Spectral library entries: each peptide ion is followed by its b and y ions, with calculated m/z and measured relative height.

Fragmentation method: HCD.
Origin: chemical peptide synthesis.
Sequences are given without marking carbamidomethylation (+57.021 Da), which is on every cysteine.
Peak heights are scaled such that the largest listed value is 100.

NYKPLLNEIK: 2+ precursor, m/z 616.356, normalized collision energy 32
[
147.11 [10] y1+
260.20 [9] y2+
278.11 [7] b2+
389.24 [2] y3+
406.21 [2] b3+
413.76 [2] y7++
422.24 [2] b7++
477.80 [9] y8++
486.76 [2] b8++
503.28 [8] y4+
559.33 [1] y9++
616.37 [46] y5+
729.43 [5] b6+
826.50 [100] y7+
843.47 [2] b7+
954.60 [8] y8+
972.51 [9] b8+
]

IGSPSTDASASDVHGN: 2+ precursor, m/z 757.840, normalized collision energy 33
[
133.06 [1] y1+
171.11 [27] b2+
190.08 [2] y2+
258.14 [18] b3+
327.14 [65] y3+
426.21 [29] y4+
442.23 [2] b5+
486.70 [1] y10++
537.23 [1] y11++
541.24 [13] y5+
543.28 [1] b6+
580.74 [1] y12++
628.27 [24] y6+
629.27 [100] y13++
658.30 [4] b7+
663.30 [1] b14++
672.79 [16] y14++
691.81 [1] b15++
699.31 [23] y7+
701.30 [1] y15++
729.34 [3] b8+
786.34 [38] y8+
857.37 [29] y9+
887.41 [1] b10+
972.40 [28] y10+
1073.45 [25] y11+
1089.47 [2] b12+
1160.48 [25] y12+
1188.54 [2] b13+
1257.53 [15] y13+
1344.57 [2] y14+
1401.59 [6] y15+
]

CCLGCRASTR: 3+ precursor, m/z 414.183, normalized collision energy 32
[
175.12 [27] y1+
276.17 [3] y2+
295.67 [3] y5++
321.07 [7] b2+
363.20 [6] y3+
375.69 [7] y6++
404.20 [88] y7++
434.24 [10] y4+
460.74 [100] y8++
483.19 [4] b8++
540.76 [69] y9++
]

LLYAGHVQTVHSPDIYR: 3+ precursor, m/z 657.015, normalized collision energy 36
[
175.12 [30] y1+
227.18 [63] b2+
332.18 [5] y5++
338.18 [16] y2+
390.24 [9] b3+
444.22 [12] y7++
451.27 [72] y3+
544.28 [5] y9++
566.29 [14] y4+
608.31 [5] y10++
610.33 [3] b11++
655.36 [9] b6+
657.84 [19] y11++
663.35 [90] y5+
726.37 [13] y12++
750.38 [100] y6+
754.42 [6] b7+
754.88 [22] y13++
790.40 [22] y14++
871.93 [28] y15++
882.48 [4] b8+
887.44 [88] y7+
928.48 [5] y16++
983.53 [4] b9+
986.51 [28] y8+
1082.60 [4] b10+
1087.55 [40] y9+
1215.61 [51] y10+
1314.68 [28] y11+
]

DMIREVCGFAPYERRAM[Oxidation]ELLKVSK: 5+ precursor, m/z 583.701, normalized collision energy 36
[
147.11 [60] y1+
234.14 [100] y2+
247.07 [39] b2+
258.63 [3] b4++
323.15 [13] b5++
333.21 [25] y3+
344.24 [1] y6++
360.16 [2] b3+
372.69 [3] b6++
449.60 [6] y11+++
461.31 [6] y4+
481.22 [2] b8++
516.26 [12] b4+
574.39 [2] y5+
579.32 [16] y14+++
603.00 [19] y15+++
645.30 [51] b5+
652.02 [8] y16+++
671.03 [82] y17+++
673.90 [3] y11++
724.37 [48] y18+++
744.37 [32] b6+
757.40 [3] y19+++
781.03 [3] b19+++
]

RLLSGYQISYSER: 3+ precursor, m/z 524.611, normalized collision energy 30
[
175.12 [10] y1+
264.17 [1] b5++
270.19 [1] b2+
277.63 [2] y4++
304.16 [3] y2+
321.15 [2] y5++
345.70 [4] b6++
377.69 [1] y6++
383.28 [4] b3+
391.19 [20] y3+
409.73 [4] b7++
466.27 [1] b8++
470.31 [5] b4+
509.79 [2] b9++
527.33 [62] b5+
554.26 [34] y4+
641.29 [100] y5+
690.39 [47] b6+
754.37 [46] y6+
818.45 [53] b7+
882.43 [5] y7+
931.54 [3] b8+
1018.57 [1] b9+
]

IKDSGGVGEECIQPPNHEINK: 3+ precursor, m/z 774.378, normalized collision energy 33
[
147.11 [6] y1+
242.19 [7] b2+
261.16 [8] y2+
357.21 [4] b3+
374.24 [4] y3+
426.22 [4] y7++
474.75 [21] y8++
503.28 [5] y4+
566.75 [4] b11++
640.34 [7] y5+
657.36 [8] b7+
714.38 [4] b8+
754.38 [5] y6+
843.42 [6] b9+
851.44 [18] y7+
948.49 [100] y8+
972.46 [12] b10+
1076.55 [3] y9+
1132.49 [18] b11+
1245.58 [6] b12+
]

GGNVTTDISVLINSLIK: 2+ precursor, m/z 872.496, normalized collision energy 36
[
115.05 [26] b2+
229.09 [100] b3+
260.20 [18] y2+
328.16 [19] b4+
460.31 [24] y4+
574.36 [29] y5+
687.44 [27] y6+
800.52 [25] y7+
986.62 [23] y9+
1099.71 [17] y10+
1214.74 [18] y11+
1315.78 [22] y12+
]

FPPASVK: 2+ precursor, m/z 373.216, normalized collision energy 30
[
147.11 [11] y1+
245.13 [9] b2+
246.18 [5] y2+
251.16 [8] y5++
299.68 [51] y6++
333.21 [14] y3+
404.25 [9] y4+
413.22 [1] b4+
501.30 [100] y5+
598.36 [24] y6+
]

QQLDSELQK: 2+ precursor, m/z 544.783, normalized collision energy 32
[
147.11 [57] y1+
257.12 [25] b2+
259.15 [3] y4++
275.17 [40] y2+
370.21 [5] b3+
388.26 [35] y3+
416.72 [8] y7++
485.24 [1] b4+
517.30 [17] y4+
572.27 [1] b5+
604.33 [73] y5+
719.36 [100] y6+
832.44 [78] y7+
942.45 [3] b8+
960.50 [3] y8+
]

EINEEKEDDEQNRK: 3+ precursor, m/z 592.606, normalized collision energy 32
[
147.11 [2] y1+
209.13 [1] y3++
243.13 [9] b2+
273.16 [4] y4++
303.21 [2] y2+
337.68 [16] y5++
357.18 [2] b3+
395.20 [15] y6++
417.26 [10] y3+
452.71 [6] y7++
486.22 [1] b4+
494.22 [3] b8++
517.23 [12] y8++
545.32 [13] y4+
581.28 [28] y9++
615.26 [1] b5+
645.80 [31] y10++
674.36 [12] y5+
710.32 [25] y11++
743.36 [1] b6+
767.34 [100] y12++
789.38 [9] y6+
815.35 [4] b13++
823.88 [5] y13++
872.40 [1] b7+
904.41 [8] y7+
987.43 [1] b8+
1033.45 [11] y8+
1102.45 [1] b9+
1161.55 [3] y9+
1290.59 [1] y10+
]

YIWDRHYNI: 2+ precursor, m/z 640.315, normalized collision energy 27
[
132.10 [16] y1+
246.14 [24] y2+
277.15 [28] b2+
502.24 [27] y7++
517.75 [23] b7++
558.78 [20] y8++
574.77 [58] b8++
734.36 [19] b5+
817.40 [25] y6+
871.42 [47] b6+
1003.47 [100] y7+
]

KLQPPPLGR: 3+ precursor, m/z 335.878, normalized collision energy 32
[
175.12 [24] y1+
185.63 [1] b3++
221.64 [2] y4++
232.14 [17] y2+
242.19 [5] b2+
270.17 [5] y5++
318.70 [1] y6++
345.22 [30] y3+
370.24 [49] b3+
442.28 [100] y4+
467.30 [26] b4+
539.33 [14] y5+
564.35 [2] b5+
636.38 [1] y6+
]